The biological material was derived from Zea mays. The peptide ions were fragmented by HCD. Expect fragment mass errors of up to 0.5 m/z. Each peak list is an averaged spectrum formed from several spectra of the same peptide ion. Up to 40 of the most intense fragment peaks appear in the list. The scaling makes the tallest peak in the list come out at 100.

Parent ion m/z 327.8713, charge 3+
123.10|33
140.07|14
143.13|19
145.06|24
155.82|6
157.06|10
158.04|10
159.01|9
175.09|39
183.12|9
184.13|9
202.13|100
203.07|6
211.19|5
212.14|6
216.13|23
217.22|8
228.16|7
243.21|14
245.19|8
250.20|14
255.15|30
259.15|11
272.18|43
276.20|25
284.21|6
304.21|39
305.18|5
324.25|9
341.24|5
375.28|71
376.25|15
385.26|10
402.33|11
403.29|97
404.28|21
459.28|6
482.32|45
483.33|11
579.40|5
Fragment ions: y1 +R at 175.09, y2 +P at 272.18, y3 +L at 385.26, y4 +P at 482.32, b2 +RF at 304.21, b3 +V at 403.29, b3++ at 202.13, y2-NH3 at 255.15, a2 at 276.20, a3 at 375.28, y4 isotope at 483.33
Suggested sequence: RFVPPLPR
Est. probability: 99%
Modified residues: none
Formula: C47H76N14O9
Calculated mass: 980.5920 Da
Intensity explained: 61%